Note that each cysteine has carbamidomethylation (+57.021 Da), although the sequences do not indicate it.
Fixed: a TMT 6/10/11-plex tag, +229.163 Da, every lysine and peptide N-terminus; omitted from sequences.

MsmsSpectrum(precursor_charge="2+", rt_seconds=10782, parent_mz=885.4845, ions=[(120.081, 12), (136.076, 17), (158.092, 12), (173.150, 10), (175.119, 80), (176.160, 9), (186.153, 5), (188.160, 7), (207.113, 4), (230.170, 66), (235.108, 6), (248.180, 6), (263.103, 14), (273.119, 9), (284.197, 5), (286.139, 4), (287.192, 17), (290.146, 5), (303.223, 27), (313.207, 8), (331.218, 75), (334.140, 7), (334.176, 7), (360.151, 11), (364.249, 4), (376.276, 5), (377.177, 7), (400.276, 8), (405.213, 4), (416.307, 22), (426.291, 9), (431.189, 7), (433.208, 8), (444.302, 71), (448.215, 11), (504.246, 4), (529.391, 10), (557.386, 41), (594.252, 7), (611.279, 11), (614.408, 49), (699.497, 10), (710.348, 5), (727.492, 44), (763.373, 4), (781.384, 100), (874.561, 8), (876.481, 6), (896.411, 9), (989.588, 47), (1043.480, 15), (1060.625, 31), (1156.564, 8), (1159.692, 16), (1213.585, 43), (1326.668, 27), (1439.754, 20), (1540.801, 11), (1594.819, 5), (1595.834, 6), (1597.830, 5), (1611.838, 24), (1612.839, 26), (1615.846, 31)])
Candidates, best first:
  TLLGLFDAVYASDR 0.99
Mods: only the fixed ones
Precursor mass error: -1.0 ppm
Matched intensity: 84%
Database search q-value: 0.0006
Protein match: Enoyl-CoA delta isomerase 2 (ECI2, O75521)
Protein positions: 252-265
Explained peaks: 120.081 imm. F; 136.076 imm. Y; 158.092 y1-NH3; 175.119 y1; 207.113 int(YA-CO); 230.170 intact tag; 235.108 int(YA); 263.103 int(FD); 273.119 y2-NH3; 284.197 int(LLG); 286.139 int(DAV); 290.146 y2; 303.223 a1; 331.218 b1; 334.140 int(FDA); 334.176 int(AVY); 360.151 y3-NH3; 377.177 y3; 405.213 int(AVYA); 416.307 a2; 426.291 b2-H2O; 431.189 y4-NH3; 433.208 int(GLFD); 444.302 b2; 448.215 y4; 529.391 a3; 557.386 b3; 594.252 y5-NH3; 611.279 y5; 614.408 b4; 699.497 a5; 710.348 y6; 727.492 b5; 763.373 y7-H2O; 781.384 y7; 874.561 b6; 876.481 prec-H2O(2+); 896.411 y8; 989.588 b7; 1043.480 y9; 1060.625 b8; 1156.564 y10; 1159.692 b9; 1213.585 y11; 1326.668 y12; 1439.754 y13

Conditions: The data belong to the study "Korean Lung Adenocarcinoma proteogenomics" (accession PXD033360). organism=Homo sapiens. Sample details: material: lung tissue; clinical group: never-smoker lung adenocarcinoma without EGFR or ALK alteration; extract: tryptic peptides, high-pH reversed-phase fraction, global proteome; fraction: 1. The digestion used trypsin. MS instrument: Q Exactive | fragmentation: HCD.